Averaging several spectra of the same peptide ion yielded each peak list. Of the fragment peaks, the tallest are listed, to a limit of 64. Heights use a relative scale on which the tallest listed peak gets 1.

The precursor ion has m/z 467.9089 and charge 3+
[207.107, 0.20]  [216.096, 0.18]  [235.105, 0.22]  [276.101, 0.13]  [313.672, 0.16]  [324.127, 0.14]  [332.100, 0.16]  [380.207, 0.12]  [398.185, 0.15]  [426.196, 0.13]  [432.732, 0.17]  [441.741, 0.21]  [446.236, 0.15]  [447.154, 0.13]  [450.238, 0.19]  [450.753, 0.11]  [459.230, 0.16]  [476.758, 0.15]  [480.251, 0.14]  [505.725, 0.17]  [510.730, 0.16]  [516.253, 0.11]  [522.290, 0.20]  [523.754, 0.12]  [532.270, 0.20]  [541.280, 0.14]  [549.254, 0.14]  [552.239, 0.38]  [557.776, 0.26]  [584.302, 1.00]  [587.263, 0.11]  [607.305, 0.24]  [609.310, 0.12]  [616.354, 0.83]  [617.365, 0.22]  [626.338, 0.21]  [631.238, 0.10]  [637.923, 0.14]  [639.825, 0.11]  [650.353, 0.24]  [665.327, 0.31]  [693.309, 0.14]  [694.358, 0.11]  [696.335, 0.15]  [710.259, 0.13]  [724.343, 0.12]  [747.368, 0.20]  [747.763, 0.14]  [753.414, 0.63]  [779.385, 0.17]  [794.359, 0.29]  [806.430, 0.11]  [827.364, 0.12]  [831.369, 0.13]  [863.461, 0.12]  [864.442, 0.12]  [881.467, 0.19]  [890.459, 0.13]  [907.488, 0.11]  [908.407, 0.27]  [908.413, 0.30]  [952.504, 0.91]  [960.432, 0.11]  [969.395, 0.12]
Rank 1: SFSQAQHLENLK
P(correct): 0.99
Modifications: none | Elemental formula: C61H96N18O20 | Theoretical neutral mass: 1400.7048 Da | Explained intensity: 40% | Backbone bonds with an ion: 5 of 11 | Stretches of unproven order: S1-F2, S3-Q4, L8-K12
Fragment matches: 207.107 (a2) | 235.105 (b2) | 432.732 (y7-17(2+)) | 450.238 (internal-AQHL) | 476.758 (y8(2+)) | 505.725 (b9-18(2+)) | 532.270 (y9-17(2+)) | 584.302 (y10(2+)) | 616.354 (y5) | 617.365 (y5 iso1) | 753.414 (y6) | 863.461 (y7-18) | 864.442 (y7-17) | 881.467 (y7) | 952.504 (y8)

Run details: Sample origin: Zea mays. Method used for fragmentation: CID.